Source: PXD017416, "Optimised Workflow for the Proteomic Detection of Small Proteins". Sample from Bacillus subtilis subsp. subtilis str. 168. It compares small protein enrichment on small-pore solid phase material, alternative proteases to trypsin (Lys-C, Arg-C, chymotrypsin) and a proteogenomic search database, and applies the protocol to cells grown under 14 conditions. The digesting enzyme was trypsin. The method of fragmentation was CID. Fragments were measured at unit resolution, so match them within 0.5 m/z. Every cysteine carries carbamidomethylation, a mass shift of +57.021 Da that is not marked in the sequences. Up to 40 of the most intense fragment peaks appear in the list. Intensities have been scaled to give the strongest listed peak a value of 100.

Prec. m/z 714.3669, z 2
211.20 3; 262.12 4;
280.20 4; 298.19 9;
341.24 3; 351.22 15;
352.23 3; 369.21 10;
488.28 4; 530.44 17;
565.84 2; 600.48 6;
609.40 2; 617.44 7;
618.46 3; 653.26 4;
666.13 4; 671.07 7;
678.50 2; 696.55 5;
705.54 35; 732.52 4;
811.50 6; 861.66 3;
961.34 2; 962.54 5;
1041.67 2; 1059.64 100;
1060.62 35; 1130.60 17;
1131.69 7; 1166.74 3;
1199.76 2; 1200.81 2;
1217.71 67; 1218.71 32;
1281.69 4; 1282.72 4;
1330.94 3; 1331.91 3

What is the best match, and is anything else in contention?
PLSAPTEDELIDK 0.99

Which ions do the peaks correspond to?
m/z 211.20: b2
m/z 262.12: y2
m/z 280.20: b3-H2O
m/z 298.19: b3
m/z 341.24: a4
m/z 351.22: b4-H2O
m/z 369.21: b4
m/z 488.28: y4
m/z 530.44: y9^2
m/z 565.84: y10^2
m/z 617.44: y5
m/z 618.46: y5 iso1
m/z 666.13: y12^2
m/z 678.50: b7-H2O
m/z 696.55: b7
m/z 705.54: p-H2O^2
m/z 732.52: y6
m/z 811.50: b8
m/z 962.54: y8
m/z 1041.67: y9-H2O
m/z 1059.64: y9
m/z 1060.62: y9 iso1
m/z 1130.60: y10
m/z 1131.69: y10 iso1
m/z 1166.74: b11
m/z 1199.76: y11-H2O
m/z 1200.81: y11-H2O iso1
m/z 1217.71: y11
m/z 1218.71: y11 iso1
m/z 1281.69: b12
m/z 1282.72: b12 iso1